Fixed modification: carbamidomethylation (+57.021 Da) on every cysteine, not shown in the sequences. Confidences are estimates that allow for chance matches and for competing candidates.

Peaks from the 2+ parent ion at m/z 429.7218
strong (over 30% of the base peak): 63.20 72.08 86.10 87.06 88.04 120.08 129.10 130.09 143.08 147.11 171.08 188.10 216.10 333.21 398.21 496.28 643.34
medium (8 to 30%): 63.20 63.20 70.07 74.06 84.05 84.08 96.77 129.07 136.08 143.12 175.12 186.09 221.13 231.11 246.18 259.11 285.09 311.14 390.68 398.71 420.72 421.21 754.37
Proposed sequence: NTFYSVK
Confidence: 0.99
PTMs: none
Error: +0.8 ppm
Explained intensity: 61%
Cleavages seen: 5 of 6
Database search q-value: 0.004
Specificity: one end was not made by the enzyme
Stretches of unproven order: N1-T2
Peak annotations: y1+ +K = 147.11 | y2+ +V = 246.18 | y3+ +S = 333.21 | y4+ +Y = 496.28 | y5+ +F = 643.34 | b2+ +NT = 216.10 | y1-H2O+ = 129.10 | y1-NH3+ = 130.09 | a1+ = 87.06 | a2+ = 188.10 | parent-H2O++ = 420.72 | int FY = 311.14 | immonium V = 72.08 | immonium T = 74.06 | immonium K-NH3 = 84.08 | immonium F = 120.08 | immonium Y = 136.08

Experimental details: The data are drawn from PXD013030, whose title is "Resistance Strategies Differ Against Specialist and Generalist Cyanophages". Conditions of this sample: organism: Synechococcus; treatment: cyanophage infection. Peptides were generated by digestion with trypsin. Acquisition: HCD on Q Exactive.